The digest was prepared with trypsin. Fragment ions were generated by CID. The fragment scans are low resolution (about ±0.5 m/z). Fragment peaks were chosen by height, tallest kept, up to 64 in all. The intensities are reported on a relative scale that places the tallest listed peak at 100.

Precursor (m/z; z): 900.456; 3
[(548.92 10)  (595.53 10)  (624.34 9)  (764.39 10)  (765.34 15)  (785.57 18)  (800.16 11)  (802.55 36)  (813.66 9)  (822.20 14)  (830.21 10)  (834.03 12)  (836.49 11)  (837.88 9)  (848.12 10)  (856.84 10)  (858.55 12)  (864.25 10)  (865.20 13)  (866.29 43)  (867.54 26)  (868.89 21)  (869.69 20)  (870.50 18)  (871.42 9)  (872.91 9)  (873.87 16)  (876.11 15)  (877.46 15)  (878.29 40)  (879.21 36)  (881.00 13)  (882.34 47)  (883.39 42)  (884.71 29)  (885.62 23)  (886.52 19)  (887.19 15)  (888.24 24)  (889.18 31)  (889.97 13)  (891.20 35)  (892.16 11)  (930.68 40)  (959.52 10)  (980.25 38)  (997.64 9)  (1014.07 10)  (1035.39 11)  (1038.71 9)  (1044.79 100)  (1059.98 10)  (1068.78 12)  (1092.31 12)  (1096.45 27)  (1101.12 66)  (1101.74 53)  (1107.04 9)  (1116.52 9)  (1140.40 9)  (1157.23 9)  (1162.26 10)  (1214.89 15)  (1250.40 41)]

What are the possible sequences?
VTANLIEVESDREM(+15.99)PEFVFTQTK (highly likely, 90%)

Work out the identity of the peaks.
1044.79 y17^2 | 1101.12 y18^2 | 866.29 y14^2 | 1250.40 y21^2 | 930.68 y15^2 | 980.25 y16^2 | 802.55 b14^2 | 1096.45 y9 | 1214.89 y20^2 | 548.92 y9^2 or y13^3 | 1038.71 b18^2 | 624.34 y5

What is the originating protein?
Transglutaminase-like domain-containing protein (A0A8W8ILL9), residues 1143 to 1165; number of other genes with the same peptide: 1.

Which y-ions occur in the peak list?
y5, y9, y14, y15, y16, y17, y18, y20 and y21.